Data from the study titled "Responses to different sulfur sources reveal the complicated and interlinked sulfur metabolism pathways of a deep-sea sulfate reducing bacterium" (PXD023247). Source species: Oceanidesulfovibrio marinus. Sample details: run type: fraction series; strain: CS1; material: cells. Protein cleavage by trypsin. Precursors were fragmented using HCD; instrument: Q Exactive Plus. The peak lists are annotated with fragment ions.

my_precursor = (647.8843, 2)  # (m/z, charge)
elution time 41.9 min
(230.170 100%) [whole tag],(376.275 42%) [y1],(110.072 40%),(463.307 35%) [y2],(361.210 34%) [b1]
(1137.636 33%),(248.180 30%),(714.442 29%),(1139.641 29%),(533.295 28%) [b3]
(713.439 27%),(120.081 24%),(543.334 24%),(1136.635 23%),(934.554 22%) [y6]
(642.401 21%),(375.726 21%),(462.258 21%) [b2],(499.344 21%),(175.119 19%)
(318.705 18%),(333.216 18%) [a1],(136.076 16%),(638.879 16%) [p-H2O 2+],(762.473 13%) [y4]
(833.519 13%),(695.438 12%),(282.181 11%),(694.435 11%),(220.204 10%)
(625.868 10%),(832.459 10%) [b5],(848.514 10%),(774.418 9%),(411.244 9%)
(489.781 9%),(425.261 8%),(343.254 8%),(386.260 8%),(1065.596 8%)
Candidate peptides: {"(+229.16)-MTALWSK(+229.16)": "secure"}
Modified residues: a TMT 6/10/11-plex tag on the N-terminus and a TMT 6/10/11-plex tag on K7 | Elemental formula: C54[13C]8H101N11[15N]2O14S | Bonds covered: 5 of 6
Probable co-eluting peptide: (+229.16)-IAEVAVTTDDGVLHIR (3+, m/z 646.70): 175.119 = y1 | 425.261 = y3 | 543.334 = b3 | 642.401 = b4 | 694.435 = y6 | 713.439 = b5